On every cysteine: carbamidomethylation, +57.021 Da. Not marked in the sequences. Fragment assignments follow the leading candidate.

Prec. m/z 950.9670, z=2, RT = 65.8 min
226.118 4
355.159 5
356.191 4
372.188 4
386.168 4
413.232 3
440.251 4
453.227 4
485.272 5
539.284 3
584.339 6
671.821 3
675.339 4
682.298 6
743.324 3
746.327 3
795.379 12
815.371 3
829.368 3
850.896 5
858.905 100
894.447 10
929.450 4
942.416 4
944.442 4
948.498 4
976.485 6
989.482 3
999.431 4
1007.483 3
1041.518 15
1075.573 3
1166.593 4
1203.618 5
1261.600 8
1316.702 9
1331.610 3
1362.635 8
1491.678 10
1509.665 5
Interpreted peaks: 226.12 PQ internal, 355.16 PQE internal, 453.23 y3, 539.28 b5, 682.30 y5, 795.38 y6, 858.91 y14²⁺, 894.45 y7, 989.48 b9-H2O, 1007.48 b9, 1041.52 y8, 1261.60 y10, 1362.64 y11, 1491.68 y12
Match: LAPQETGYFVLNDMFR
How sure: 99%
Other contenders: none found
Modified residues: none; Molecular formula: C87H129N21O25S; Monoisotopic mass: 1899.9189 Da; Precursor error: +0.3 ppm; Intensity explained: 64%; Bonds covered: 9 of 15; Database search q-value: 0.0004; Precursor neutral mass: 1899.919 Da; Cleavage: one end was not made by the enzyme; Residues whose order the peaks leave open: L1-A2, P3-Q4, G7-Y8, N12-D13, M14-R16

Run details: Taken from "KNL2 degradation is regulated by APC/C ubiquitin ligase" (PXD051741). Species: Arabidopsis thaliana. GS-tagged KNL2 was affinity-purified on IgG magnetic beads from PSB-D cell extracts, separated by SDS-PAGE, and the gel lanes were sliced and digested in-gel with trypsin. Peptides were run on a C18 nanoLC coupled to a maXis plus UHR-QTOF with DDA and CID. Experimental condition: extract: IgG bead affinity purification, in-gel tryptic digest. Enzyme used for proteolysis: trypsin. The peptides were measured on maXis.